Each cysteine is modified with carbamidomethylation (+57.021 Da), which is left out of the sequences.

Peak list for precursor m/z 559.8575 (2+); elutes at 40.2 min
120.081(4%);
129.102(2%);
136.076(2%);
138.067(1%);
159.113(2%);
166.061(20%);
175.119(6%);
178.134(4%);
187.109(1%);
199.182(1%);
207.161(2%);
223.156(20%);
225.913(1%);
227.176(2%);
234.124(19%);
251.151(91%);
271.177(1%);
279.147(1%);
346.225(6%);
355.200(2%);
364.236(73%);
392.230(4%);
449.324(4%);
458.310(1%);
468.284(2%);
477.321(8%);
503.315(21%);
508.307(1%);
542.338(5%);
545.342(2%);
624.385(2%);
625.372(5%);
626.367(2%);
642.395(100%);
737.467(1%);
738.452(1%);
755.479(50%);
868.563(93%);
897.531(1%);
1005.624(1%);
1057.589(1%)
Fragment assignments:
| m/z | ion |
|---|---|
| 642.395 | y(5) |
| 755.479 | y(6) |
| 868.563 | y(7) |
| 1005.624 | y(8) |
| 503.315 | y(8)(2+) |
| 251.151 | b(2) |
| 364.236 | b(3) |
| 477.321 | b(4) |
| 129.102 | y(1)-H2O |
| 624.385 | y(5)-H2O |
| 625.372 | y(5)-NH3 |
| 737.467 | y(6)-H2O |
| 738.452 | y(6)-NH3 |
| 346.225 | b(3)-H2O |
| 223.156 | a(2) |
| 449.324 | a(4) |
| 199.182 | internal IL-CO |
| 227.176 | internal IL |
Peptide matches: {"IHILERPLK": "very high"}
Modifications: none
Calculated monoisotopic mass: 1117.6972 Da
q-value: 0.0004
Observed mass: 1117.700 Da
Order taken from the database: E5-K9

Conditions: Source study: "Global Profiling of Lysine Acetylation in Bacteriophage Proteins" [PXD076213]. Enzymatic digestion was performed using trypsin. Which instrument and fragmentation? Q Exactive HF and HCD.